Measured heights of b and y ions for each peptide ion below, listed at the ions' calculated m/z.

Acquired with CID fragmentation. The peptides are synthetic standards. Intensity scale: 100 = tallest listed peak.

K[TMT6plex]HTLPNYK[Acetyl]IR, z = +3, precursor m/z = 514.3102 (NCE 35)
[175.119, 3.0] [y_1]  [248.166, 49.0] [b_2^2]  [288.203, 2.0] [y_2]
[298.690, 57.0] [b_3^2]  [355.232, 22.0] [b_4^2]  [368.211, 1.0] [y_5^2]
[403.758, 2.0] [b_5^2]  [416.737, 47.0] [y_6^2]  [458.309, 5.0] [y_3]
[460.779, 3.0] [b_6^2]  [473.279, 25.0] [y_7^2]  [495.324, 24.0] [b_2]
[542.311, 2.0] [b_7^2]  [592.333, 1.0] [y_9^2]  [596.372, 4.0] [b_3]
[621.372, 6.0] [y_4]  [627.364, 2.0] [b_8^2]  [683.906, 5.0] [b_9^2]
[709.456, 19.0] [b_4]  [735.415, 5.0] [y_5]  [832.468, 100.0] [y_6]
[945.552, 12.0] [y_7]  [1046.599, 3.0] [y_8]

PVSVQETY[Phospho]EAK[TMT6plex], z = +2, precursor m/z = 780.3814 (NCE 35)
[284.160, 6.0] [b_3]  [376.276, 47.0] [y_1]  [383.229, 6.0] [b_4]
[447.313, 25.0] [y_2]  [460.720, 3.0] [y_5^2]  [511.287, 17.0] [b_5]
[525.241, 3.0] [y_6^2]  [576.355, 25.0] [y_3]  [589.271, 8.0] [y_7^2]
[638.805, 4.0] [y_8^2]  [640.330, 16.0] [b_6]  [682.321, 12.0] [y_9^2]
[731.855, 100.0] [y_10^2]  [741.378, 49.0] [b_7]  [819.385, 26.0] [y_4]
[920.433, 36.0] [y_5]  [984.407, 5.0] [b_8]  [1049.475, 1.0] [y_6]
[1113.450, 7.0] [b_9]  [1177.534, 2.0] [y_7]  [1184.487, 8.0] [b_10]
[1276.602, 6.0] [y_8]  [1363.634, 8.0] [y_9]

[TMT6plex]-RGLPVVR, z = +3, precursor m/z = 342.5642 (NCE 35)
[175.119, 36.0] [y_1]  [187.132, 1.0] [y_3^2]  [193.639, 18.0] [b_1^2]
[222.150, 28.0] [b_2^2]  [235.658, 48.0] [y_4^2]  [274.187, 22.0] [y_2]
[278.692, 18.0] [b_3^2]  [292.200, 2.0] [y_5^2]  [320.711, 2.0] [y_6^2]
[327.218, 20.0] [b_4^2]  [373.256, 25.0] [y_3]  [376.753, 74.0] [b_5^2]
[386.271, 5.0] [b_1]  [426.287, 100.0] [b_6^2]  [443.293, 1.0] [b_2]
[470.309, 70.0] [y_4]  [556.377, 2.0] [b_3]  [583.393, 6.0] [y_5]
[640.414, 6.0] [y_6]  [752.498, 8.0] [b_5]

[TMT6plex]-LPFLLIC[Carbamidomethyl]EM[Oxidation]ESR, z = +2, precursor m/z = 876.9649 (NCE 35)
[262.151, 9.0] [y_2]  [343.254, 97.0] [b_1]  [391.194, 2.0] [y_3]
[440.307, 3.0] [b_2]  [538.229, 8.0] [y_4]  [587.375, 9.0] [b_3]
[657.315, 2.0] [y_10^2]  [667.272, 3.0] [y_5]  [700.460, 21.0] [b_4]
[705.841, 10.0] [y_11^2]  [813.544, 38.0] [b_5]  [827.302, 24.0] [y_6]
[926.628, 18.0] [b_6]  [940.386, 14.0] [y_7]  [1053.470, 16.0] [y_8]
[1086.658, 4.0] [b_7]  [1166.554, 5.0] [y_9]  [1215.701, 11.0] [b_8]
[1313.623, 3.0] [y_10]  [1362.736, 2.0] [b_9]  [1410.676, 100.0] [y_11]
[1491.779, 8.0] [b_10]  [1578.811, 4.0] [b_11]

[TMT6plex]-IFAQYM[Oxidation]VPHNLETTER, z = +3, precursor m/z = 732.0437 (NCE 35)
[343.254, 15.4] [b_1]  [490.323, 15.4] [b_2]  [500.246, 46.1] [y_8^2]
[506.257, 26.9] [y_4]  [548.773, 57.7] [y_9^2]  [561.360, 15.4] [b_3]
[635.299, 23.1] [y_5]  [666.852, 15.4] [b_9^2]  [671.825, 3.8] [y_11^2]
[689.418, 69.2] [b_4]  [723.874, 15.4] [b_10^2]  [748.384, 19.2] [y_6]
[780.416, 11.5] [b_11^2]  [852.482, 38.5] [b_5]  [862.427, 61.5] [y_7]
[895.461, 3.8] [b_13^2]  [926.438, 34.6] [y_15^2]  [945.985, 3.8] [b_14^2]
[999.517, 42.3] [b_6]  [1010.506, 23.1] [b_15^2]  [1096.538, 100.0] [y_9]
[1098.586, 73.1] [b_7]  [1195.638, 7.7] [b_8]

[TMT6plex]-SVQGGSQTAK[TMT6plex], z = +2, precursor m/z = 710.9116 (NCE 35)
[317.202, 33.3] [b_1]  [376.276, 54.2] [y_1]  [416.271, 47.9] [b_2]
[447.313, 31.2] [y_2]  [503.280, 2.1] [y_8^2]  [544.329, 68.8] [b_3]
[548.361, 47.9] [y_3]  [552.814, 8.3] [y_9^2]  [601.351, 14.6] [b_4]
[658.372, 39.6] [b_5]  [676.419, 27.1] [y_4]  [745.404, 14.6] [b_6]
[763.451, 16.7] [y_5]  [820.473, 18.8] [y_6]  [873.463, 22.9] [b_7]
[877.494, 100.0] [y_7]  [974.510, 33.3] [b_8]  [1005.553, 62.5] [y_8]
[1045.548, 41.7] [b_9]  [1104.621, 20.8] [y_9]

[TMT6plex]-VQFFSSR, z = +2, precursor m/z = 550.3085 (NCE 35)
[175.119, 23.0] [y_1]  [262.151, 6.0] [y_2]  [329.239, 56.0] [b_1]
[349.183, 8.0] [y_3]  [457.297, 49.0] [b_2]  [496.251, 20.0] [y_4]
[604.366, 61.0] [b_3]  [643.320, 33.0] [y_5]  [751.434, 85.0] [b_4]
[771.378, 100.0] [y_6]  [838.466, 56.0] [b_5]  [925.498, 48.0] [b_6]

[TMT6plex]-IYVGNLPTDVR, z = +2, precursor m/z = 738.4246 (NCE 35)
[274.187, 62.0] [y_2]  [343.254, 12.0] [b_1]  [490.262, 3.0] [y_4]
[506.318, 12.0] [b_2]  [587.315, 8.0] [y_5]  [605.386, 15.0] [b_3]
[662.407, 4.0] [b_4]  [700.399, 3.0] [y_6]  [776.450, 10.0] [b_5]
[814.442, 2.0] [y_7]  [871.463, 15.0] [y_8]  [889.534, 28.0] [b_6]
[970.532, 10.0] [y_9]  [986.587, 3.0] [b_7]  [1087.635, 2.0] [b_8]
[1133.595, 23.0] [y_10]  [1202.662, 100.0] [b_9]  [1301.730, 6.0] [b_10]

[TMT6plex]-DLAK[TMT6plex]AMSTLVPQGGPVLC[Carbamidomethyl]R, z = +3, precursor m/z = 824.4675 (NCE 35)
[345.197, 2.0] [b_1]  [443.792, 1.0] [b_4^2]  [448.234, 1.0] [y_3]
[479.310, 2.0] [b_5^2]  [492.258, 8.0] [y_9^2]  [544.831, 4.0] [b_6^2]
[588.347, 4.0] [b_7^2]  [638.870, 29.0] [b_8^2]  [644.355, 2.0] [y_5]
[695.412, 72.0] [b_9^2]  [701.376, 2.0] [y_6]  [744.947, 100.0] [b_10^2]
[758.398, 9.0] [y_7]  [857.502, 2.0] [b_12^2]  [886.456, 4.0] [y_8]
[914.524, 1.0] [b_14^2]  [983.509, 73.0] [y_9]  [1007.561, 1.0] [y_17^2]
[1064.103, 4.0] [y_18^2]  [1069.126, 1.0] [b_17^2]  [1082.578, 10.0] [y_10]
[1149.142, 1.0] [b_18^2]  [1195.662, 3.0] [y_11]  [1296.709, 1.0] [y_12]
[1383.741, 2.0] [y_13]  [1389.818, 2.0] [b_9]  [1488.886, 7.0] [b_10]

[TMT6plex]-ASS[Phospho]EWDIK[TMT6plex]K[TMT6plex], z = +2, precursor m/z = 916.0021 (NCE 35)
[301.207, 5.0] [b_1]  [376.276, 25.0] [y_1]  [388.239, 4.0] [b_2]
[481.326, 1.0] [y_4^2]  [574.366, 4.0] [y_5^2]  [638.887, 4.0] [y_6^2]
[684.280, 5.0] [b_4]  [722.386, 3.0] [y_7^2]  [728.368, 19.0] [b_8^2]
[733.534, 16.0] [y_2]  [765.902, 2.0] [y_8^2]  [846.618, 100.0] [y_3]
[870.360, 14.0] [b_5]  [961.645, 13.0] [y_4]  [985.387, 48.0] [b_6]
[1098.471, 7.0] [b_7]  [1147.724, 18.0] [y_5]  [1276.767, 20.0] [y_6]
[1443.765, 1.0] [y_7]  [1455.729, 7.0] [b_8]  [1530.797, 3.0] [y_8]

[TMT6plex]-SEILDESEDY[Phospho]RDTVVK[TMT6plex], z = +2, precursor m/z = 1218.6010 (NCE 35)
[376.276, 17.0] [y_1]  [446.245, 13.0] [b_2]  [475.344, 9.0] [y_2]
[559.329, 11.0] [b_3]  [574.413, 4.0] [y_3]  [652.826, 1.0] [y_8^2]
[672.413, 10.0] [b_4]  [675.460, 44.0] [y_4]  [717.347, 2.0] [y_9^2]
[760.863, 2.0] [y_10^2]  [787.440, 100.0] [b_5]  [790.487, 8.0] [y_5]
[823.861, 4.0] [b_11^2]  [825.385, 4.0] [y_11^2]  [881.375, 3.0] [b_12^2]
[882.898, 9.0] [y_12^2]  [916.482, 32.0] [b_6]  [931.898, 5.0] [b_13^2]
[939.440, 4.0] [y_13^2]  [946.588, 10.0] [y_6]  [981.433, 4.0] [b_14^2]
[995.982, 8.0] [y_14^2]  [1003.515, 10.0] [b_7]  [1030.967, 12.0] [b_15^2]
[1060.504, 9.0] [y_15^2]  [1132.557, 17.0] [b_8]  [1189.618, 55.0] [y_7]
[1247.584, 68.0] [b_9]  [1304.645, 12.0] [y_8]  [1433.688, 5.0] [y_9]
[1490.614, 4.0] [b_10]  [1520.719, 13.0] [y_10]  [1646.715, 5.0] [b_11]
[1649.762, 20.0] [y_11]  [1761.742, 26.0] [b_12]  [1764.789, 4.0] [y_12]
[1862.789, 2.0] [b_13]  [1877.873, 1.0] [y_13]  [1961.858, 7.0] [b_14]
[1990.957, 6.0] [y_14]